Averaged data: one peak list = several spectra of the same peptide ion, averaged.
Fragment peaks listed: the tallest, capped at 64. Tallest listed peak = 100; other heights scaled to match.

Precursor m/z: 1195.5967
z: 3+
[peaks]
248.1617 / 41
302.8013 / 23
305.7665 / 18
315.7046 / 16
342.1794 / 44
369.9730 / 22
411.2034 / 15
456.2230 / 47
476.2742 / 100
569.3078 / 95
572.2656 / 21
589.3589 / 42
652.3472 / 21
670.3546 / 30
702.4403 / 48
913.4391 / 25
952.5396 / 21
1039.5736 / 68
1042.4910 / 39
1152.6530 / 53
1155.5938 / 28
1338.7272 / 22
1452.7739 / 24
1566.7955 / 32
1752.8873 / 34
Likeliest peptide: KGGLNLSNEELAQTFTEWNNGELSSYLIDITK (confidence 0.90)
Formula: C158H246N40O55; Cleavages seen: 12 of 31
Peak labels: y2 = 248.16; y4 = 476.27; y5 = 589.36; y6 = 702.44; y8 = 952.54; y9 = 1039.57; y10 = 1152.65; y12 = 1338.73; y13 = 1452.77; y14 = 1566.80; y15 = 1752.89; b11 = 1155.59; b11-H2O(2+) = 569.31; int(GGLN) = 342.18

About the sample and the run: organism=Escherichia coli. Fragmentation: HCD.